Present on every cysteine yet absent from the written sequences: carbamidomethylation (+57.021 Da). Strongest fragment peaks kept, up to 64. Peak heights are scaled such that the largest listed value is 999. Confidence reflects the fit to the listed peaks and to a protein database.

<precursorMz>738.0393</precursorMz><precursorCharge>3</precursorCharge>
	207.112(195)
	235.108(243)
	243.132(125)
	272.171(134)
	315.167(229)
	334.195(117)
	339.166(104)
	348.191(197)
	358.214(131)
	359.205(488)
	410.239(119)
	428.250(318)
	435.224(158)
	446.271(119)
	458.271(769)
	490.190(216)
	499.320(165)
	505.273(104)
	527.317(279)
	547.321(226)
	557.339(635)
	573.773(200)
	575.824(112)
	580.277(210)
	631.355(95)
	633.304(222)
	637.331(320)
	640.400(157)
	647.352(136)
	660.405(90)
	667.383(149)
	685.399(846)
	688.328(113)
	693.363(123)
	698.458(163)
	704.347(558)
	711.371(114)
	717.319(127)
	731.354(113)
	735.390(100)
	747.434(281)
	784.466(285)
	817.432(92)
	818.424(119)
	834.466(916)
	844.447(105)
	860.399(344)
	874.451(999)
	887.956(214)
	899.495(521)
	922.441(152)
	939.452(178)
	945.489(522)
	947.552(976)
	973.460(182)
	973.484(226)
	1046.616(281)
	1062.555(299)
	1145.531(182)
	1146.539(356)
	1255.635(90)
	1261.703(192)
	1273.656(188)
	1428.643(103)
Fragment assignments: 207.112 a2+; 235.108 b2+; 272.171 y2+; 334.195 y6-H2O++; 348.191 b3+; 359.205 y3+; 435.224 b4+; 458.271 y4+; 490.190 int(PNYD); 557.339 y5+; 580.277 b5-H2O+; 637.331 y11++; 667.383 y6-H2O+; 685.399 y6+; 693.363 b6-H2O+; 711.371 b6+; 717.319 int(PNYDVQ); 784.466 y7+; 899.495 y8+; 922.441 b8-NH3+; 939.452 b8+; 1062.555 y9+; 1255.635 y11-H2O+; 1273.656 y11+; 1428.643 b12+
Candidate peptides:
1. SFLSYLNNPNYDVQVVSPR (confidence 99%)
PTMs: none | Chemical formula: C100H150N26O31 | Calculated monoisotopic mass: 2211.0960 Da | Mass error: +0.0 ppm | Share of listed intensity explained: 41% | Backbone bonds with an ion: 13 of 18 | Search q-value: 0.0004 | Residues whose order the peaks leave open: S1-F2, Y5-L6, P9-N10, P18-R19

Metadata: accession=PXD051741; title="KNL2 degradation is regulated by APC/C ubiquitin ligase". The origin of the sample is Arabidopsis thaliana. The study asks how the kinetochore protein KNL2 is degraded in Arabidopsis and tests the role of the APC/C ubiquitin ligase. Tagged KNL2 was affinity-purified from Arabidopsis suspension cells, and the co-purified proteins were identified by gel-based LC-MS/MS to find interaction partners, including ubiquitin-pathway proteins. Conditions of this sample: extract: IgG bead affinity purification, in-gel tryptic digest. Cleavage enzyme: trypsin. Instrument of acquisition: maXis.